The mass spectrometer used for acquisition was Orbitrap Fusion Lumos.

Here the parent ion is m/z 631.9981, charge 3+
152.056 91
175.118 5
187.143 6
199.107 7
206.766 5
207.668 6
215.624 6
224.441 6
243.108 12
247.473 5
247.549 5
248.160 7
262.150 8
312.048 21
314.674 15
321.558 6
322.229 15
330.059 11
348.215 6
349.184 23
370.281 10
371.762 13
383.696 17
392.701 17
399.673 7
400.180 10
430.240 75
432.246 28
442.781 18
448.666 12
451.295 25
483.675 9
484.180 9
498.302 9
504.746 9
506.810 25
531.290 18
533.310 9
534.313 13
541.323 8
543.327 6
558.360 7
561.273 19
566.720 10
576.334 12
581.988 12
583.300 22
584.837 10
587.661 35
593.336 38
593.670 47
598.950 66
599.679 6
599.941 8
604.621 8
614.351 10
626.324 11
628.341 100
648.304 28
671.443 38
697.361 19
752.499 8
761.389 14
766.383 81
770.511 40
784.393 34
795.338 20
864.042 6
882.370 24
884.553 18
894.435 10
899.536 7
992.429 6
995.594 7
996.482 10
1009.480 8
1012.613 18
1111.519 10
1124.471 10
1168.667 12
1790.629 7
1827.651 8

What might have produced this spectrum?
  KKLSTIVNQSS[Phospho]PTPASR (99%)

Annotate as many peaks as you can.
* 175.118 = y1
* 262.150 = y2
* 430.240 = y4
* 215.624 = y4++
* 531.290 = y5
* 628.341 = y6
* 314.674 = y6++
* 795.338 = y7
* 882.370 = y8
* 1124.471 = y10
* 370.281 = b3
* 558.360 = b5
* 671.443 = b6
* 770.511 = b7
* 884.553 = b8
* 442.781 = b8++
* 1012.613 = b9
* 506.810 = b9++
* 697.361 = y7-H3PO4
* 349.184 = y7-H3PO4++
* 784.393 = y8-H3PO4
* 392.701 = y8-H3PO4++
* 752.499 = b7-H2O
* 995.594 = b9-NH3
* 498.302 = b9-NH3++
* 1168.667 = b11-H3PO4
* 584.837 = b11-H3PO4++
* 626.324 = prec-NH3+++
* 199.107 = int PT
* 243.108 = int NQ